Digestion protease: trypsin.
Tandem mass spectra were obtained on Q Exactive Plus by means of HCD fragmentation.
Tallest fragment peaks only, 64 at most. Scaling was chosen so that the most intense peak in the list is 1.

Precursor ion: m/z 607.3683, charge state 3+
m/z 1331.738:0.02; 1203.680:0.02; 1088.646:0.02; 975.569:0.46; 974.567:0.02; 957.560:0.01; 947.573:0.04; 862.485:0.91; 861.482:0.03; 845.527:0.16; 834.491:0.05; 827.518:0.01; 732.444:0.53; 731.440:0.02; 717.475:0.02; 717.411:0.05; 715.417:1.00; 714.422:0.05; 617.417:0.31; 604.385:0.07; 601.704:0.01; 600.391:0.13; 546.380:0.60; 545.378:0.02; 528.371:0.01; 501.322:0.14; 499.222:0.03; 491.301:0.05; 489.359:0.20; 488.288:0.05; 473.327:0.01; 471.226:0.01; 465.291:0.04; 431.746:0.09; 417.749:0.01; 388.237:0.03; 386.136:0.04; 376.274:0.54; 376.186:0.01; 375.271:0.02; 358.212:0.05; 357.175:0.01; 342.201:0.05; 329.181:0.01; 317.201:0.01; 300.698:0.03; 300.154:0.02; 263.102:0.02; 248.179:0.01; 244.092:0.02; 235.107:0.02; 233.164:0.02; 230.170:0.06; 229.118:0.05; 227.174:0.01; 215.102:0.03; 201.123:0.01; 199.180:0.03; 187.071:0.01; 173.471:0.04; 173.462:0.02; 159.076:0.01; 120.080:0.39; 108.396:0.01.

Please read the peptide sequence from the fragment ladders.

Since the precursor at m/z 607.3683 has charge 3+, its neutral mass is 1819.083 Da.

y ions read from the C-terminal end; the starting point is water plus a proton (19.018):
y1 376.274: +357.256 = K(+229.16)
y2 489.359: +113.085 = L/I
y3 546.380: +57.021 = G
y4 617.417: +71.037 = A
y5 732.444: +115.027 = a gap consistent with D
y6 845.527: +113.083 = L/I
Difference between MH+ and the last y ion: 974.56 = a gap that this step does not resolve

The b-ion series, read from the N-terminus, with a start of 1.007 (one proton):
b1 317.201: +316.194 = S with the terminal +229.16
b2 388.237: +71.036 = A
b3 501.322: +113.085 = L/I
b4 600.391: +99.069 = V
b5 715.417: +115.026 = D
b6 862.485: +147.068 = F
b7 975.569: +113.084 = L/I
b8 1088.646: +113.077 = L/I
b9 1203.680: +115.034 = a gap consistent with D
b(n) 1331.738: +128.058 = a gap (could be Q, or A + G, in either order)
Step from the last b ion to MH+ less water: 470.34 = a gap (could be K(+229.16) + L/I, in either order)

Sequence with mass gaps: (+229.16)-SALVDFLL<115.034>AGLK(+229.16). Leu and Ile weigh the same, so both are written L.

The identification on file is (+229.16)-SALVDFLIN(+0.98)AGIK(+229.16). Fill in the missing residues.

Gap 115.034 -> N(+0.98) (115.027)
Total: 1819.086 Da calculated, 1819.083 Da from the precursor.

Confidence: confident, 99%
Assignments:
- y_1 +K(+229.16), 376.274
- y_2 +I, 489.359
- y_3 +G, 546.380
- y_4 +A, 617.417
- y_5 +N(+0.98), 732.444
- y_6 +I, 845.527
- b_1 +(+229.16)-S, 317.201
- b_2 +A, 388.237
- b_3 +L, 501.322
- b_4 +V, 600.391
- b_5 +D, 715.417
- b_6 +F, 862.485
- b_7 +L, 975.569
- b_8 +I, 1088.646
- b_9 +N(+0.98), 1203.680
- b_11 +AG, 1331.738
- y_3-H2O, 528.371
- y_4-NH3(2+), 300.698
- y_5-NH3(2+), 358.212
- b_7-H2O, 957.560
- a_3, 473.327
- a_6, 834.491
- a_7, 947.573
- int N(+0.98)A-CO, 159.076
- int N(+0.98)A, 187.071
- int LI-CO, 199.180
- int IN(+0.98)-CO, 201.123
- int VD, 215.102
- int LI, 227.174
- int IN(+0.98), 229.118
- int DF-CO, 235.107
- int N(+0.98)AG, 244.092
- int DF, 263.102
- int IN(+0.98)A, 300.154
- int LIN(+0.98), 342.201
- int IN(+0.98)AG, 357.175
- int DFL, 376.186
- immonium F, 120.080
- whole tag, 230.170